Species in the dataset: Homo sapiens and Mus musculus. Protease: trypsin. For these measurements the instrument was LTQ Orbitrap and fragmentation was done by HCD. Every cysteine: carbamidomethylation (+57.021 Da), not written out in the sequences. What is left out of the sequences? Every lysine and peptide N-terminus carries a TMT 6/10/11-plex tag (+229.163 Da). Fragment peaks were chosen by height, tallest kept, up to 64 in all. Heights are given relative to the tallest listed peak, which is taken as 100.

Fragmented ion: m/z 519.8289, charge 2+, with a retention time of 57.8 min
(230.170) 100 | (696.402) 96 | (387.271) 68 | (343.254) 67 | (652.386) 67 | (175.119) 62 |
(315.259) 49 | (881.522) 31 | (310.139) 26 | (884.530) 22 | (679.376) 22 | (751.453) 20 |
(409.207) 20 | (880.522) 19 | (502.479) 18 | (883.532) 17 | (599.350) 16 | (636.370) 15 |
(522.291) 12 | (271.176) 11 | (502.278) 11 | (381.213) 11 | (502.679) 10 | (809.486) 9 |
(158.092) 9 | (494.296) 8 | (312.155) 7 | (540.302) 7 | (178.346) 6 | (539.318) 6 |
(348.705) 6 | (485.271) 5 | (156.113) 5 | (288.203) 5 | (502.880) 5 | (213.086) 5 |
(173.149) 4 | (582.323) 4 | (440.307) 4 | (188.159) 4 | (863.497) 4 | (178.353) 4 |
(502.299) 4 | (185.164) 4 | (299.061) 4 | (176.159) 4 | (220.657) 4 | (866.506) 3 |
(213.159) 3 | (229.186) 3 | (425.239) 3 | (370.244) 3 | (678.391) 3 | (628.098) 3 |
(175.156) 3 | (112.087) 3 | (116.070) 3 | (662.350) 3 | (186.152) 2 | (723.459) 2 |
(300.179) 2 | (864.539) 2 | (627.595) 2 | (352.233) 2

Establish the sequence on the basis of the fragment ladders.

The neutral mass of the precursor (m/z 519.8289, 2+) is 1037.643 Da.

y ladder as read from the C-terminus, with water plus a proton (19.018) as the base:
y1 175.119: +156.101 = R
y2 288.203: +113.084 = L/I
y3 387.271: +99.068 = V
y4 502.299: +115.028 = D
y5 599.350: +97.051 = P
y6 696.402: +97.052 = P
Remaining mass between the last y ion and MH+: 342.25 = L/I with the terminal +229.16

Reading from the N-terminal end, the b series starts at a proton (1.007):
b1 343.254: +342.247 = L/I with the terminal +229.16
b2 440.307: +97.053 = P
b4 652.386: +212.079 = possibly D + P (order not shown)
b5 751.453: +99.067 = V
b6 864.539: +113.086 = L/I
MH+ less water exceeds the last b ion by 156.10, corresponding to R

So the match is LPPDVLR, and its mass works out to 1037.644 Da. These steps cannot tell L from I.

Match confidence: 90%
Runners-up: IPPDVLR (5%)
Identified fragments (best match):
y1 175.119
y2 288.203
y3 387.271
y4 502.299
y5 599.350
y5(2+) 300.179
y6 696.402
y6(2+) 348.705
b1 343.254
b2 440.307
b4 652.386
b5 751.453
b6 864.539
y1-NH3 158.092
y2-NH3 271.176
y3-NH3 370.244
y4-NH3 485.271
y5-NH3 582.323
y6-H2O 678.391
y6-NH3 679.376
a1 315.259
a5 723.459
VL-CO internal 185.164
PD internal 213.086
VL internal 213.159
PPD internal 310.139
PDV internal 312.155
PPDV internal 409.207
PDVL internal 425.239
PPDVL internal 522.291
immonium R-NH3 112.087
intact tag 230.170